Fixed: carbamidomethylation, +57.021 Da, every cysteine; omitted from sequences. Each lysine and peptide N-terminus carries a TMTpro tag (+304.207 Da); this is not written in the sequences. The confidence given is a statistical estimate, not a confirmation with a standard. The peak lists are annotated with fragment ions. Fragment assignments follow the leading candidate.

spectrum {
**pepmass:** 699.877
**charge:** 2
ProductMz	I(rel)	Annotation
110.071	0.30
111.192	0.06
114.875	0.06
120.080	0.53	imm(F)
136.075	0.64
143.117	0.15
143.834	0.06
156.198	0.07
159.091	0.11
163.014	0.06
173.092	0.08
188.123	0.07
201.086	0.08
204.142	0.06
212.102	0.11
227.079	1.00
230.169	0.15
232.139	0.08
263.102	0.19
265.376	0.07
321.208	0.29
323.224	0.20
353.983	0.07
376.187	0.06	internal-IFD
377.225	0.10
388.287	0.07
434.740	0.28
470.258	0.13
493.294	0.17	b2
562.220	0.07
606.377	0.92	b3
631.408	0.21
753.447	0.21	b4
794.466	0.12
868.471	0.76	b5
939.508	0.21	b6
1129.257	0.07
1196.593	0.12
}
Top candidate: TSIFDAEAGIA
Conf.: confident
PTMs: only the fixed ones
Chemical formula: C56[13C]7H100N12[15N]2O21
Calculated monoisotopic mass: 1397.7363 Da
Cleavages seen: 5 of 10
Residues whose order the peaks leave open: T1-S2, E7-A11

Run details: Digestion of the proteins employed trypsin. The instrument in this experiment was Orbitrap Exploris 480. Multiply charged fragments may be listed at their singly charged m/z, since the data were charge-deconvoluted.